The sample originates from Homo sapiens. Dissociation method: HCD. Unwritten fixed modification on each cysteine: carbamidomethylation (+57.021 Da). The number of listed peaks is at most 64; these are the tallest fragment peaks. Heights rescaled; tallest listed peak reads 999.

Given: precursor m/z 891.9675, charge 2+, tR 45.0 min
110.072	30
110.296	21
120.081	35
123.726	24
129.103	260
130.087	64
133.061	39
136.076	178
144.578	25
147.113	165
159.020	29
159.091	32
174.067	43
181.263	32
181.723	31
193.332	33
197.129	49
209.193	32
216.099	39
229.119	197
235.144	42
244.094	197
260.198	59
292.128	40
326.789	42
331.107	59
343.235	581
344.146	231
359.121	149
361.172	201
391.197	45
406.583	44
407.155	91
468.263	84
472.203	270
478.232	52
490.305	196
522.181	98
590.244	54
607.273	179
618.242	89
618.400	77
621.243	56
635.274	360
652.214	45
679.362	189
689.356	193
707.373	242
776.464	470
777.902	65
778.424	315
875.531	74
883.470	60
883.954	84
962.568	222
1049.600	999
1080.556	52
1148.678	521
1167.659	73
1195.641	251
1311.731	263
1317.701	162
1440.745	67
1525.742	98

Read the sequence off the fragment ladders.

Precursor at m/z 891.9675 and 2+, hence neutral mass 1781.920 Da.

y series from the C-terminal end, starting value H2O + H+ (19.018):
y1 147.113: +128.095 = K
y3 343.235: +196.122 = tentatively P + V, order unknown
y4 490.305: +147.070 = F
y5 618.400: +128.095 = K
y7 776.464: +158.064 = tentatively A + S, or G + T, order unknown
y8 875.531: +99.067 = V
y9 962.568: +87.037 = S
y10 1049.600: +87.032 = S
y11 1148.678: +99.078 = V
y12 1311.731: +163.053 = Y
The last y ion falls 471.20 short of MH+, which corresponds to a stretch of undetermined residues

b series | from N-terminus | start H+ (1.007):
b2 229.119: +228.112 = tentatively D + L/I, or E + V, or M + P, order unknown
b3 344.146: +115.027 = D
b4 472.203: +128.057 = Q
b5 635.274: +163.071 = Y

What the steps support is {228.112}DQYVSSV{158.064}KF{196.122}K; they leave the rest open.

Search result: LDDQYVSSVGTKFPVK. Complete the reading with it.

Gap 228.112 -> LD (228.111)
Gap 158.064 -> GT (158.069)
Gap 196.122 -> PV (196.121)
Calculated mass 1781.920 Da; observed 1781.920 Da.

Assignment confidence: 99%
Assignments:
y1 147.113
y3 343.235
y4 490.305
y5 618.400
y7 776.464
y8 875.531
y9 962.568
y10 1049.600
y11 1148.678
y12 1311.731
y14 2+ 777.902
b2 229.119
b3 344.146
b4 472.203
b5 635.274
y1-H2O 129.103
y1-NH3 130.087
b5-NH3 618.242
a5 607.273
prec-NH3 2+ 883.470
internal-PV 197.129
internal-DQ-CO 216.099
internal-DQ 244.094
internal-QY 292.128
internal-DDQ 359.121
internal-QYV 391.197
internal-DQY 407.155
internal-QYVS 478.232
internal-DDQY 522.181
Imm-F 120.081
Imm-Y 136.076